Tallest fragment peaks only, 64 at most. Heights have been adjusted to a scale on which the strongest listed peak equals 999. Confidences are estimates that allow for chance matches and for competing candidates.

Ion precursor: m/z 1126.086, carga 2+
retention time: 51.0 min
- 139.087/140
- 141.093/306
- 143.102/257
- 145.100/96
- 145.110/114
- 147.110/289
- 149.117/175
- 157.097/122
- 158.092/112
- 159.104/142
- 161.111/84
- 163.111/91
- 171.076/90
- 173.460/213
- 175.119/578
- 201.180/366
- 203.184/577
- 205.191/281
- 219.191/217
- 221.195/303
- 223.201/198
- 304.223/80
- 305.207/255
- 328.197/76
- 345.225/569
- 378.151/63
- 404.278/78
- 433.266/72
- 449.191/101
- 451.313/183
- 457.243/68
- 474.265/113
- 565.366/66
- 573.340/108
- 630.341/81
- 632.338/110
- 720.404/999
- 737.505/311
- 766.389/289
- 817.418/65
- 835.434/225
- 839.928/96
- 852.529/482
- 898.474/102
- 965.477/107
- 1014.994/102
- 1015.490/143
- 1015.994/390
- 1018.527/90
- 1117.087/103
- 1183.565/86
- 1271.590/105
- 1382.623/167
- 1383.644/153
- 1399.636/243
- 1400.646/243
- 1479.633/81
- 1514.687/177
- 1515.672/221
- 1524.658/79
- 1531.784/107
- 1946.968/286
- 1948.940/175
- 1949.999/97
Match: [iTRAQ8plex]-K[iTRAQ8plex]DQGSYEDFVEGLR (99%)
Elemental formula: C85[13C]14H155N25[15N]2O32
Matched intensity: 44%
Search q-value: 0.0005
Peptide ends: one end was not made by the enzyme
Annotated peaks:
| m/z | ion |
|---|---|
| 158.092 | y1-NH3 |
| 175.119 | y1 |
| 328.197 | y3-NH3 |
| 345.225 | y3 |
| 457.243 | y4-NH3 |
| 474.265 | y4 |
| 573.340 | y5 |
| 720.404 | y6 |
| 737.505 | b1 |
| 766.389 | b8 2+ |
| 817.418 | y7-H2O |
| 835.434 | y7 |
| 839.928 | b9 2+ |
| 852.529 | b2 |
| 1117.087 | prec-H2O 2+ |
| 1271.590 | y11 |
| 1382.623 | y12-NH3 |
| 1399.636 | y12 |
| 1400.646 | y12 iso1 |
| 1514.687 | y13 |
| 1531.784 | b8 |
| 1946.968 | b12-NH3 |

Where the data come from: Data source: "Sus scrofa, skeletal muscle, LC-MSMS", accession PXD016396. The biological source of the sample is Sus scrofa domesticus. Experimental condition: run type: fraction series; strain: Duroc x Landrace x Large White crossbred; material: longissimus dorsi skeletal muscle; multiplexed diets: control (1.31% lysine), lysine deficiency (0.83% lysine), lysine rescue, pooled reference; fraction: 10. The proteins had been digested by trypsin. Tandem mass spectra were obtained on Orbitrap Fusion by means of HCD fragmentation.